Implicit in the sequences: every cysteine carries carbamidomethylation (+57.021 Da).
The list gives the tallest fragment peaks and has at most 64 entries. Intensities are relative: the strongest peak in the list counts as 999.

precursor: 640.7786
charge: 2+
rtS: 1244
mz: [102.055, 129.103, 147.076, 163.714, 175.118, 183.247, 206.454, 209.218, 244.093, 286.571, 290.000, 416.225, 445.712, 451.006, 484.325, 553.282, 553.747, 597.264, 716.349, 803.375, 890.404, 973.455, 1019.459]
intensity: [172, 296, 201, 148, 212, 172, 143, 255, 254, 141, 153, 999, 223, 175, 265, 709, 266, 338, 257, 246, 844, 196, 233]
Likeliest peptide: SSSESSYHGPSR
Match probability: 99%
Other candidates: none in contention
Chemical formula: C51H77N17O22 | Cleavages seen: 9 of 11 | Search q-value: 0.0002 | Protein match: FYVE, RhoGEF and PH domain-containing protein 5 (FGD5, Q6ZNL6) | Neutral mass: 1279.543 Da | Stretches of unproven order: G9-S11
Assignments: y1 (175.118) | y4 (416.225) | y5 (553.282) | y6 (716.349) | y7 (803.375) | y8 (890.404) | y8++ (445.712) | y9 (1019.459) | y10++ (553.747) | y11++ (597.264) | b3-H2O (244.093) | a2 (147.076) | imm. E (102.055)

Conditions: Species sampled: Homo sapiens. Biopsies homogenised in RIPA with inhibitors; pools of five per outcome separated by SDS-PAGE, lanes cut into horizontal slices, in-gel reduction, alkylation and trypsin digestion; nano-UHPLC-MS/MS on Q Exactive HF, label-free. The sample: run type: fraction series; material: kidney cortex biopsy, pooled; fraction: gel slice 05. The proteins underwent trypsin digestion. Instrument | Q Exactive HF.